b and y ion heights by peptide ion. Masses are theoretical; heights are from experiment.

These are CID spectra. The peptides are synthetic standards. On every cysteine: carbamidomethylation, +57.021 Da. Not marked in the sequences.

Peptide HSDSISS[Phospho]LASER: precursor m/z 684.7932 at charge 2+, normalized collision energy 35
```text
(225.098,0.020) b2
(304.162,0.010) y2
(340.125,0.040) b3
(391.194,0.040) y3
(397.639,0.010) b7++
(415.176,0.010) y7++
(427.157,0.010) b4
(462.231,0.040) y4
(471.718,0.010) y8++
(540.241,0.030) b5
(572.748,0.010) y10++
(575.315,0.060) y5
(597.737,0.010) b11++
(627.273,1.000) b6
(829.345,0.020) y7
(978.393,0.020) b9
(1029.461,0.030) y9
(1144.488,0.030) y10
(1231.520,0.020) y11
```

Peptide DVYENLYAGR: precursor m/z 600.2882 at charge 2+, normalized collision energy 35
```text
(175.119,0.185) y1
(215.103,0.148) b2
(232.140,0.185) y2
(290.166,0.111) y5++
(303.178,0.296) y3
(378.166,0.111) b3
(466.241,0.629) y4
(493.241,1.000) y8++
(507.209,0.111) b4
(579.325,0.370) y5
(621.251,0.074) b5
(693.368,0.333) y6
(734.336,0.333) b6
(822.410,0.296) y7
(897.399,0.148) b7
(968.436,0.148) b8
(985.474,0.444) y8
(1025.457,0.185) b9
```

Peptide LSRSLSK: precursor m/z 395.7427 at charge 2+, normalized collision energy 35
```text
(147.113,0.260) y1
(201.123,0.120) b2
(234.145,0.230) y2
(279.174,0.010) b5++
(295.685,0.030) y5++
(322.690,0.050) b6++
(339.201,0.240) y6++
(347.229,0.050) y3
(357.224,0.080) b3
(434.261,0.080) y4
(444.257,0.060) b4
(557.341,0.610) b5
(590.362,0.110) y5
(644.373,1.000) b6
(677.394,0.190) y6
```

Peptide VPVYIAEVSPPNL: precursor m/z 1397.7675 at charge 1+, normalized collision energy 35
```text
(440.250,0.160) y4
(459.260,0.010) b4
(527.282,0.040) y5
(572.344,0.030) b5
(643.381,0.060) b6
(755.393,0.030) y7
(772.424,0.800) b7
(826.430,0.060) y8
(871.492,1.000) b8
(939.515,0.010) y9
(958.524,0.300) b9
(1055.577,0.100) b10
(1102.578,0.020) y10
(1266.673,0.150) b12
```

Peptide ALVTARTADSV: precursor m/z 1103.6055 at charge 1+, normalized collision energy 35
```text
(612.383,0.030) b6
(784.468,0.020) b8
(899.495,1.000) b9
(986.527,0.040) b10
```

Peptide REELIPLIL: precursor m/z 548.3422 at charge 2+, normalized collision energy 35
```text
(245.186,0.030) y2
(369.711,0.020) b6++
(426.253,0.100) b7++
(455.323,0.510) y4
(482.795,1.000) b8++
(641.362,0.570) b5
(851.499,0.190) b7
(964.583,0.030) b8
```

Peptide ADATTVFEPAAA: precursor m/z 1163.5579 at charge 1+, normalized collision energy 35
```text
(329.182,0.022) y4
(458.225,0.079) y5
(559.272,0.067) b6
(605.293,0.169) y6
(704.361,0.045) y7
(706.341,0.045) b7
(805.409,0.034) y8
(835.383,1.000) b8
(906.457,0.034) y9
(932.436,0.034) b9
(977.494,0.034) y10
(1003.473,0.236) b10
(1074.510,0.955) b11
```

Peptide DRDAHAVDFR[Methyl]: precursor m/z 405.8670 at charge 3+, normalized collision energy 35
```text
(136.571,0.020) b2++
(189.135,0.030) y1
(226.119,0.020) y3++
(272.135,0.030) b2
(275.653,0.030) y4++
(298.133,0.680) b5++
(311.171,0.030) y5++
(333.651,0.460) b6++
(336.203,0.840) y2
(379.701,0.080) y6++
(383.186,0.220) b7++
(387.162,0.580) b3
(415.219,0.360) y7++
(440.699,1.000) b8++
(451.230,0.230) y3
(458.199,0.110) b4
(472.733,0.020) y8++
(514.233,0.030) b9++
(550.298,0.250) y4
(595.258,0.110) b5
(621.336,0.340) y5
(666.295,0.020) b6
```

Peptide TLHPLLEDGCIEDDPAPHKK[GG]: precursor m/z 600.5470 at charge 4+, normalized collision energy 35
```text
(261.156,0.030) y1
(302.831,0.010) y7+++
(312.185,0.060) y4++
(338.213,0.030) b6++
(341.174,0.010) y8+++
(352.198,0.040) b3
(384.188,0.020) y9+++
(389.251,0.030) y2
(396.230,0.450) y6++
(402.734,0.090) b7++
(421.882,0.160) y10+++
(449.251,0.010) b4
(453.743,0.110) y7++
(460.248,0.060) b8++
(475.226,0.120) y11+++
(488.759,0.110) b9++
(494.233,0.090) y12+++
(511.257,0.270) y8++
(526.310,0.050) y3
(532.575,0.100) y13+++
(562.335,0.130) b5
(568.774,0.310) b10++
(575.778,1.000) y9++
(613.284,0.030) y15+++
(623.362,0.100) y4
(625.316,0.160) b11++
(632.320,0.550) y10++
(650.979,0.030) y16+++
(670.979,0.030) b18+++
(675.419,0.100) b6
(683.330,0.090) y17+++
(689.837,0.070) b12++
(694.399,0.040) y5
(712.335,0.190) y11++
(713.677,0.030) b19+++
(729.016,0.070) y18+++
(740.846,0.120) y12++
(747.351,0.040) b13++
(766.711,0.040) y19+++
(791.452,0.050) y6
(798.360,0.180) y13++
(804.461,0.270) b7
(862.881,0.020) y14++
(906.479,0.010) y7
(919.488,0.050) b8
(976.510,0.050) b9
(1005.965,0.010) b18++
(1136.541,0.060) b10
```

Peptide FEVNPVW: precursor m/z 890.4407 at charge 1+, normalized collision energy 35
```text
(277.118,0.060) b2
(304.166,0.020) y2
(376.187,0.030) b3
(401.218,0.500) y3
(490.230,0.190) b4
(515.261,0.230) y4
(587.282,0.150) b5
(614.330,0.090) y5
(686.351,1.000) b6
(743.372,0.020) y6
```